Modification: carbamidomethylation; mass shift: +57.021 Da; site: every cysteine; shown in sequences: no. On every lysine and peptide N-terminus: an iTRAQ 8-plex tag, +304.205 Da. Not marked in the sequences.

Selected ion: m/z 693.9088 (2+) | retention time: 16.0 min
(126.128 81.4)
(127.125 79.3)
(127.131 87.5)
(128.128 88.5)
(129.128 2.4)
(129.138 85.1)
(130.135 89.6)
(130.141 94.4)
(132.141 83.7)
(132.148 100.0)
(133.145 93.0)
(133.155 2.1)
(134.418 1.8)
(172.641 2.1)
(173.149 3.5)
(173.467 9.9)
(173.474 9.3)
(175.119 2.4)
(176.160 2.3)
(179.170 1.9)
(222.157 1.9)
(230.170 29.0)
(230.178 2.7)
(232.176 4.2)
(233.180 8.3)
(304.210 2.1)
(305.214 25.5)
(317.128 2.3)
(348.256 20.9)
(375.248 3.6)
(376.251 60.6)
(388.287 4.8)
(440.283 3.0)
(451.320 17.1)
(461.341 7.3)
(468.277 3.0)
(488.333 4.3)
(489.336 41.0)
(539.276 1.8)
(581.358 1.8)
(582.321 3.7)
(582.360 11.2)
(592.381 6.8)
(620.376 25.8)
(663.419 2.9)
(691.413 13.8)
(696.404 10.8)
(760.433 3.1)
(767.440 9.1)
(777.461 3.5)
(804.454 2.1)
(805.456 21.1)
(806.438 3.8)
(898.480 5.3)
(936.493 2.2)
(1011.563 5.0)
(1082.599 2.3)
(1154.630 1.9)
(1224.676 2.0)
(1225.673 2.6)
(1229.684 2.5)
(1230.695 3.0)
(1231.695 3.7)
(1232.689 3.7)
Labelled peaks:
451.320 y(1)
582.360 y(2)
696.404 y(3)
767.440 y(4)
898.480 y(5)
1011.563 y(6)
376.251 b(1)
489.336 b(2)
620.376 b(3)
691.413 b(4)
805.456 b(5)
936.493 b(6)
348.256 a(1)
461.341 a(2)
592.381 a(3)
663.419 a(4)
777.461 a(5)
305.214 whole tag
Peptide candidates:
1) ALMANMK - 99%
Chemical formula: C46[13C]14H107N15[15N]2O15S2; Monoisotopic mass: 1385.7984 Da; Precursor mass error: +3.3 ppm; Explained intensity: 22%; Bond coverage: 6 of 6; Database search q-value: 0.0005; Residues whose order the peaks leave open: none

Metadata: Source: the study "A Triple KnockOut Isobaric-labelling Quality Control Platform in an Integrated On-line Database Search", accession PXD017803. The sample was obtained from Saccharomyces cerevisiae. Yeast digests labelled with TMTpro following the SL-TMT protocol; analysed on Orbitrap Fusion/Fusion Lumos by real-time search SPS-MS3 or high-resolution MS2. Digestion enzyme: trypsin. Fragmentation was carried out by HCD.